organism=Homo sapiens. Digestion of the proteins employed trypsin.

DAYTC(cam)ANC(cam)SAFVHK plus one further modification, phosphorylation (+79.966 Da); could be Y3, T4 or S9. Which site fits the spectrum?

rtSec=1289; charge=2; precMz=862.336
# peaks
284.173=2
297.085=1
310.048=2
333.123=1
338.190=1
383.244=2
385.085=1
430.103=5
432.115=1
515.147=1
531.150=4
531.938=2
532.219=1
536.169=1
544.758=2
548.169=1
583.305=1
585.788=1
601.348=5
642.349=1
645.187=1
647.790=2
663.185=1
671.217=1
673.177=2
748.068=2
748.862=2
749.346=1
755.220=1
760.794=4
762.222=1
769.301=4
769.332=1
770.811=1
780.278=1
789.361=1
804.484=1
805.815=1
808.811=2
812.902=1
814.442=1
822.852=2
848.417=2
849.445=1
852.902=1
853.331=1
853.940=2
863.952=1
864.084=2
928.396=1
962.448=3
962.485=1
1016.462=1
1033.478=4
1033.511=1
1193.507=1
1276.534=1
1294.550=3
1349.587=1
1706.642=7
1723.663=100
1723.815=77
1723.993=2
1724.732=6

The modification is located at Y3, i.e. DAY(ph)TC(cam)ANC(cam)SAFVHK. b3 at 430.103, y11(2+) at 647.790 and y11 at 1294.550 will fit Y3 but will not fit T4. ion(s): b3 at 430.103, b4 at 531.150 and y9 at 1033.478 | fits: Y3 | does not fit: S9.

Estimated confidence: high, 99%
Peak labels: 1723.663 p, 430.103 b3, 601.348 y5, 769.301 y12(2+), 1033.478 y9, 531.150 b4, 760.794 y12-NH3(2+), 962.448 y8, 1294.550 y11, 647.790 y11(2+), 673.177 b5-H2O, 383.244 y3, 284.173 y2, 848.417 y7, 1016.462 y9-NH3, 780.278 b13-H2O(2+), 1193.507 y10, 762.222 b6, 1276.534 y11-H2O, 853.331 p-H2O(2+)